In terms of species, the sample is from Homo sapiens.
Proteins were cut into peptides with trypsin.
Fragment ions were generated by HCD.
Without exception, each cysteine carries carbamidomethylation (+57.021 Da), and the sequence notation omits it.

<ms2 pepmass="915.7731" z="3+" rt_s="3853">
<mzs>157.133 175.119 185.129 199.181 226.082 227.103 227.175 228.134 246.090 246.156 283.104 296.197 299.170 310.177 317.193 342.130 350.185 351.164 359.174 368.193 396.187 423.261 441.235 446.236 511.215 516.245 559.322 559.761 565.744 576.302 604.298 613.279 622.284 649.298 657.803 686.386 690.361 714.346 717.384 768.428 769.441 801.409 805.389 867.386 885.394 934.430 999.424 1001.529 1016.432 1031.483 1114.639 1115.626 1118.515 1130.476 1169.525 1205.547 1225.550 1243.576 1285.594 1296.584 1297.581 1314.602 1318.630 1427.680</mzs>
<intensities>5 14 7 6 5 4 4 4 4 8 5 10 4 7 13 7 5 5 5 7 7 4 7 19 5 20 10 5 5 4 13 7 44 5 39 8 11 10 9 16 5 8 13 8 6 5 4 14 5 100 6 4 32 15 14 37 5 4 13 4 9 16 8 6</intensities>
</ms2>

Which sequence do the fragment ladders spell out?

Precursor record: m/z 915.7731 | charge 3+ | neutral mass 2744.297 Da.

Take water plus a proton (19.018) as the start and read the y series from the C-terminus:
y1 175.119: +156.101 = R
y2 246.156: +71.037 = A
y3 317.193: +71.037 = A
y4 446.236: +129.043 = E
y5 559.322: +113.086 = L/I
y6 690.361: +131.039 = M
y7 805.389: +115.028 = D
y8 934.430: +129.041 = E
y9 1031.483: +97.053 = P
y10 1118.515: +87.032 = S
y11 1205.547: +87.032 = S
y12 1318.630: +113.083 = L/I
Between the last y ion and the whole peptide (MH+): 1426.67 = an unresolved gap

Take a proton (1.007) as the start and read the b series from the N-terminus:
b ion 885.394: +884.387 = an unresolved gap
b ion 1016.432: +131.038 = M
b ion 1130.476: +114.044 = N
b ion 1314.602: +184.126 = a mass that would fit A + L/I
b ion 1427.680: +113.078 = L/I

What the steps support is <gap 884.387>MN<gap 184.126>LLSSPEDMLEAAR; they leave the rest open. L is written for L/I.

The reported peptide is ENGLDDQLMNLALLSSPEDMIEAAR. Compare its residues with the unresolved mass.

884.387: ENGLDDQL, 884.388 by calculation
184.126: LA, 184.121 by calculation
Its calculated mass is 2744.300 Da, and the precursor gives 2744.297.

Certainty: 99%
Explained peaks: int(LA-CO) 157.133, y1 175.119, int(LA) 185.129, int(LL-CO) 199.181, b2-H2O 226.082, int(PE) 227.103, int(LL) 227.175, int(NL) 228.134, int(MN) 246.090, y2 246.156, b3-H2O 283.104, int(NLA) 299.170, y3 317.193, int(PED) 342.130, int(LMN) 359.174, b4-H2O 396.187, y4 446.236, b5-H2O 511.215, y9^2 516.245, y5 559.322, y10^2 559.761, y6 690.361, y7 805.389, b8-H2O 867.386, b8 885.394, y8 934.430, b9 1016.432, y9 1031.483, y10 1118.515, b10 1130.476, y11 1205.547, b11-H2O 1225.550, b12-H2O 1296.584, b12-NH3 1297.581, b12 1314.602, y12 1318.630, b13 1427.680